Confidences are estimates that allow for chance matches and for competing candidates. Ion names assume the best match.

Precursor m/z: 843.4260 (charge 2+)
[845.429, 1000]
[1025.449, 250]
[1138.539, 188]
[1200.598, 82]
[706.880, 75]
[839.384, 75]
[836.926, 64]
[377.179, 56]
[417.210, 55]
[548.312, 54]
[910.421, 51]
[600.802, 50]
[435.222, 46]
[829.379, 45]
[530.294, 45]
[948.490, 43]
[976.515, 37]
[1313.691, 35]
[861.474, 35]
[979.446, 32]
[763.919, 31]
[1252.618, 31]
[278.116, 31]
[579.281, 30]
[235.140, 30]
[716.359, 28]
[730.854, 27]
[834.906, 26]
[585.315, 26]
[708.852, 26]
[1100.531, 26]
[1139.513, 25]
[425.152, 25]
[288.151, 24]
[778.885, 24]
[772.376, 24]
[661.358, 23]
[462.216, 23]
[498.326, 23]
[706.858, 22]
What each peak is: 235.14 [a2], 417.21 [b4-H2O], 435.22 [b4], 530.29 [b5-H2O], 548.31 [b5], 834.91 [parent-NH3++], 839.38 [y8], 910.42 [y9], 1025.45 [y10], 1138.54 [y11]
Best hit: VYATILN[Deamidated]AGTNTDGFK - probable, 90%
PTMs: deamidation on N7
Elemental formula: C75H116N18O26
Theoretical neutral mass: 1684.8308 Da
Organism: Homo sapiens
Observed mass: 1684.837 Da

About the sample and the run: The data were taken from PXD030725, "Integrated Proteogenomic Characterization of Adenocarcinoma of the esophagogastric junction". The origin of the sample is Homo sapiens. Conditions of this sample: material: esophagogastric junction tissue. Digestion: trypsin. Acquisition instrument: autoflex.